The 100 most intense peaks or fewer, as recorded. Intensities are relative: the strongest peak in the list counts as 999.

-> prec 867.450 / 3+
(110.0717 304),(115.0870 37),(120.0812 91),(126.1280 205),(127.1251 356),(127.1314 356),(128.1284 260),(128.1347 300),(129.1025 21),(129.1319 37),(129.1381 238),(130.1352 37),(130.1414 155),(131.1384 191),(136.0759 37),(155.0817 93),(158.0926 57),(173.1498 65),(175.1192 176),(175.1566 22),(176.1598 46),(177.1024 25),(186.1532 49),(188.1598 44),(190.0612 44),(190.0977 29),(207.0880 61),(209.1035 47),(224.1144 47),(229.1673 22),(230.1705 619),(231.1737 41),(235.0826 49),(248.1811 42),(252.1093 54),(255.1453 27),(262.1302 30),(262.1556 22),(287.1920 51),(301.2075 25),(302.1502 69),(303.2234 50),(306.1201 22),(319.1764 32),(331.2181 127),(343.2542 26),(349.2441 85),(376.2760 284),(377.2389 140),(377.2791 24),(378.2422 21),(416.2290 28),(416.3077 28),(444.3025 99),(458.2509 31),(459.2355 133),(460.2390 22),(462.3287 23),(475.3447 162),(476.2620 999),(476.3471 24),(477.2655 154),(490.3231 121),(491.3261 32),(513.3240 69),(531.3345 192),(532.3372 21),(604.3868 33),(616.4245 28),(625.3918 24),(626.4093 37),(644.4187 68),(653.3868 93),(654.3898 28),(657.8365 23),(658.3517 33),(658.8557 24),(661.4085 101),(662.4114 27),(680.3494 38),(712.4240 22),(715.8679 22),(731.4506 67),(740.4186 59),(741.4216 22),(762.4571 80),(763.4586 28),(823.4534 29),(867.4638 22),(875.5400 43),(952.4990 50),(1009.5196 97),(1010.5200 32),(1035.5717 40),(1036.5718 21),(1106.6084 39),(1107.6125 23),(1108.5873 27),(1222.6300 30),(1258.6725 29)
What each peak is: 376.2760 -> y1, 475.3447 -> y2, 604.3868 -> y3, 661.4085 -> y4, 762.4571 -> y5, 875.5400 -> y6, 1035.5717 -> y7, 1106.6084 -> y8, 377.2389 -> b1, 490.3231 -> b2, 653.3868 -> b3, 740.4186 -> b4, 823.4534 -> b5-CH4SO, 952.4990 -> b6-CH4SO, 1009.5196 -> b7-CH4SO, 1108.5873 -> b8-CH4SO, 1222.6300 -> b9-CH4SO, 349.2441 -> a1, 462.3287 -> a2, 625.3918 -> a3, 712.4240 -> a4, 110.0717 -> imm(H), 120.0812 -> imm(F), 136.0759 -> imm(Y), 230.1705 -> whole tag, 126.1280 -> reporter, 127.1251 -> reporter, 127.1314 -> reporter, 128.1284 -> reporter, 128.1347 -> reporter, 129.1319 -> reporter, 129.1381 -> reporter, 130.1352 -> reporter, 130.1414 -> reporter, 131.1384 -> reporter, 231.1737 -> whole tag+i, 377.2791 -> y1+i, 378.2422 -> b1+i, 476.3471 -> y2+i, 491.3261 -> b2+i, 654.3898 -> b3+i, 662.4114 -> y4+i, 741.4216 -> b4+i, 763.4586 -> y5+i, 1010.5200 -> b7-CH4SO+i, 1036.5718 -> y7+i, 1107.6125 -> y8+i
Putative peptide: (+229.16)-FLYSM(+15.99)EGVNHAAC(+57.02)LTGEVK(+229.16)
Certainty: 0.99
Chemical formula: C109[13C]8H184N26[15N]2O34S2; Protein: Ribulose bisphosphate carboxylase large chain (rbcL, Q4G3F4); Protein positions: 222-240; Taxon: Emiliania huxleyi; Observed mass: 2599.328 Da
Probably mixed in: (+229.16)-TLSISPSVEDPGFR (2+), giving 175.1192 -> y1, 444.3025 -> b2, 476.2620 -> y4, 531.3345 -> b3, 644.4187 -> b4, 731.4506 -> b5, 1258.6725 -> b10

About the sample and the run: This sample is of Emiliania huxleyi origin. The protease here was trypsin. Acquired on Q Exactive HF with HCD.